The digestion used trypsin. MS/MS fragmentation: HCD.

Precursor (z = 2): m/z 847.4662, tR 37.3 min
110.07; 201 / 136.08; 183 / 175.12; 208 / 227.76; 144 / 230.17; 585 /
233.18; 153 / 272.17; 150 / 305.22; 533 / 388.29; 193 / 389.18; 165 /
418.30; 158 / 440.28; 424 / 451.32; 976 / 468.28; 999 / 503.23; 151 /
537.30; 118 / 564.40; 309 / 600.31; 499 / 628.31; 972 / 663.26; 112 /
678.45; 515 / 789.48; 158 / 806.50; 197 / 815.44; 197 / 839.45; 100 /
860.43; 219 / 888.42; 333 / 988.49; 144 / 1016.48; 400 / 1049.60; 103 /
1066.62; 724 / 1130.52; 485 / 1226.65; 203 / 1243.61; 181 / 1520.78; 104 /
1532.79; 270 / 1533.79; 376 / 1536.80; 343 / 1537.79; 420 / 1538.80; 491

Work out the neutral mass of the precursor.
Multiplying (m/z − 1.00728) by 2 gives a neutral mass of 1692.918 Da.

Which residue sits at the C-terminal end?
K, lysine.

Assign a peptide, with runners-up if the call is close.
[TMTpro]-YC[Carbamidomethyl]PYQNIK[TMTpro]
Match probability: 0.99

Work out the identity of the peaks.
Imm-Y = 136.08; whole tag = 305.22; int PYQ = 389.18; a1 = 440.28; y1 = 451.32; b1 = 468.28; int PYQN = 503.23; y2 = 564.40; a2 = 600.31; b2 = 628.31; y3 = 678.45; y4-17 = 789.48; y4 = 806.50; a4 = 860.43; b4 = 888.42; a5 = 988.49; b5 = 1016.48; y6-17 = 1049.60; y6 = 1066.62; b6 = 1130.52; y7 = 1226.65; b7 = 1243.61

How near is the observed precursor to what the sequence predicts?
The error is +1.4 ppm relative to the theoretical m/z of 847.4650.